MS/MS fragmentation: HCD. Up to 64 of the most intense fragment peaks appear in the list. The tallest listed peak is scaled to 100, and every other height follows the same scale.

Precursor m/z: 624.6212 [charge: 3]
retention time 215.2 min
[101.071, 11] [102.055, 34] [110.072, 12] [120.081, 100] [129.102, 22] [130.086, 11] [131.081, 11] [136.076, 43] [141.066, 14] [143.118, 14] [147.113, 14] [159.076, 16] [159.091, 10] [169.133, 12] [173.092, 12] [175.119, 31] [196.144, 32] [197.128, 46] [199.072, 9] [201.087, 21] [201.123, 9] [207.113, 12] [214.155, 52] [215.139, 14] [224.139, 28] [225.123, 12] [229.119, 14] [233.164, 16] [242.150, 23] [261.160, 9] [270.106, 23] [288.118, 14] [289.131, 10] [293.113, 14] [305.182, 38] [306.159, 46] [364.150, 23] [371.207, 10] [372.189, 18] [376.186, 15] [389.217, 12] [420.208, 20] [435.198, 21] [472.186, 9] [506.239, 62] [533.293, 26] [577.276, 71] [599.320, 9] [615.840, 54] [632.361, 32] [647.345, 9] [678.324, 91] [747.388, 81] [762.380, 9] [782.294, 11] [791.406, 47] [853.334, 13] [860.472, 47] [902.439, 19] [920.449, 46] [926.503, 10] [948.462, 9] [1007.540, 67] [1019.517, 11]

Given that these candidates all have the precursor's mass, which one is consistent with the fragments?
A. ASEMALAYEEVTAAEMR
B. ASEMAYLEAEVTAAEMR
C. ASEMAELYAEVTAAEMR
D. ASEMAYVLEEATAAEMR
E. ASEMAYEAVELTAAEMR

ASEMAYEAVELTAAEMR, labeled E.

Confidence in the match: very high, 99%
Marked peaks: 102.055: imm(E), 131.081: a2, 136.076: imm(Y), 141.066: b2-H2O, 159.076: b2, 175.119: y1, 270.106: b3-H2O, 288.118: b3, 289.131: y2-NH3, 306.159: y2, 364.150: internal AYE, 435.198: y3, 472.186: b5-H2O, 506.239: y4, 577.276: y5, 678.324: y6, 782.294: b7, 791.406: y7, 853.334: b8, 902.439: y8-H2O, 920.449: y8, 1019.517: y9